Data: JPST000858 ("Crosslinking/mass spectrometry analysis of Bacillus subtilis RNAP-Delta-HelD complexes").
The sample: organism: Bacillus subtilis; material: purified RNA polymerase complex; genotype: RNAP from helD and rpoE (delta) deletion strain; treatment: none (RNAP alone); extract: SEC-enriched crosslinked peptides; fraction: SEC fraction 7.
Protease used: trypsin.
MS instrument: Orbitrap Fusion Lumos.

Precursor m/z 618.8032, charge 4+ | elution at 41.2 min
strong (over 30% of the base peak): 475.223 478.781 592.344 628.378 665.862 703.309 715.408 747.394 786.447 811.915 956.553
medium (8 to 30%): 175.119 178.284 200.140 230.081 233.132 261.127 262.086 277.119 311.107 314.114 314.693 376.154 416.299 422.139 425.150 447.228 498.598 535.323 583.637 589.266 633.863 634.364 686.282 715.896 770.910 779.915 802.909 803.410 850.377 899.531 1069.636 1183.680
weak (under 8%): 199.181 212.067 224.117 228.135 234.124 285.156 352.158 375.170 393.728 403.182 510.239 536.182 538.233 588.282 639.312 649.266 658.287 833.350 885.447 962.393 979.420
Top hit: M[Oxidation]LDVNNFEYM[Oxidation]NIGLASPDKIR (99%)
Elemental formula: C107H170N28O35S2
Monoisotopic mass: 2471.1825 Da
Precursor error: +0.5 ppm
Bond coverage: 17 of 20
Fragment matches: 175.119 -> y1, 200.140 -> y3-NH3^2, 228.135 -> internal NI, 233.132 -> a2, 261.127 -> b2, 262.086 -> internal M[Oxidation]N, 277.119 -> internal FE, 285.156 -> internal NIG, 311.107 -> internal YM[Oxidation], 314.693 -> y5^2, 375.170 -> internal M[Oxidation]NI, 376.154 -> b3, 393.728 -> y7^2, 416.299 -> y3, 425.150 -> internal YM[Oxidation]N, 447.228 -> a4, 475.223 -> b4, 478.781 -> y9^2, 498.598 -> y13^3, 535.323 -> y10^2, 538.233 -> internal YM[Oxidation]NI, 589.266 -> b5, 592.344 -> y11^2, 628.378 -> y5, 633.863 -> y12-CH4SO^2, 634.364 -> y12-CH4SO^2+i, 639.312 -> b6-CH4SO, 665.862 -> y12^2, 686.282 -> b6-NH3, 703.309 -> b6, 715.408 -> y6, 747.394 -> y13^2, 779.915 -> y14-CH4SO^2, 786.447 -> y7, 802.909 -> y14-H2O^2, 803.410 -> y14-H2O^2+i, 811.915 -> y14^2, 833.350 -> b7-NH3, 850.377 -> b7, 885.447 -> y15^2, 899.531 -> y8, 956.553 -> y9, 962.393 -> b8-NH3, 979.420 -> b8, 1069.636 -> y10, 1183.680 -> y11